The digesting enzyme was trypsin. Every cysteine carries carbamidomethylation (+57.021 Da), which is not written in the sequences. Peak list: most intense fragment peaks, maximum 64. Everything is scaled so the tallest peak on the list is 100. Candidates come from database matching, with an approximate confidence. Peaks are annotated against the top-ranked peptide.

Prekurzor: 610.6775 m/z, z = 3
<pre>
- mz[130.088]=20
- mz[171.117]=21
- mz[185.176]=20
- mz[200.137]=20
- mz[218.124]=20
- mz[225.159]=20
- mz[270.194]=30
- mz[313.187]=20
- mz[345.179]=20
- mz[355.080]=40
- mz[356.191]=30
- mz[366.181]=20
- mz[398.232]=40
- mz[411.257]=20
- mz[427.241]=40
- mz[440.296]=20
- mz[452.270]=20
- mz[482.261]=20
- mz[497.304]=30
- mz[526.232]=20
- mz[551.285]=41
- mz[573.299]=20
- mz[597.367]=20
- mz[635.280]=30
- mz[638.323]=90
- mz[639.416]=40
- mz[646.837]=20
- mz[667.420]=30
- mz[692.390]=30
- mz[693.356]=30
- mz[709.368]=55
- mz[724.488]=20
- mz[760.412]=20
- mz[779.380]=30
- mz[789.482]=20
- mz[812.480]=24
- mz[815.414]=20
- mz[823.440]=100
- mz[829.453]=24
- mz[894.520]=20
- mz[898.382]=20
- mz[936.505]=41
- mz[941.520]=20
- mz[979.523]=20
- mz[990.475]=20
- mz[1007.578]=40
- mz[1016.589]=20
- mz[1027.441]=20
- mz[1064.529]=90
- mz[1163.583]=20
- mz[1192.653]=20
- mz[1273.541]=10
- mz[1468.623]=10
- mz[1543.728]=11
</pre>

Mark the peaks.
y5 at 638.323 | y6 at 709.368 | y7 at 823.440 | y8 at 936.505 | y10 at 1064.529 | y11 at 1163.583 | b2 at 171.117 | b5 at 440.296 | b6 at 497.304 | b8 at 667.420 | b11 at 894.520 | y1-NH3 at 130.088 | y2-H2O at 200.137 | y9-NH3 at 990.475 | a8 at 639.416 | int. GALN at 356.191

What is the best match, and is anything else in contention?
1) VAVIGGGLVGALNACFLAK, probability 99%

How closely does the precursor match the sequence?
Theoretical m/z 610.6817; mass error -6.9 ppm.

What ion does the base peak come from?
The peak at m/z 823.440 belongs to y7, i.e. the last 7 residues (NACFLAK), charge 1+.

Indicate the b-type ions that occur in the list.
b2, b5, b6, b8 and b11.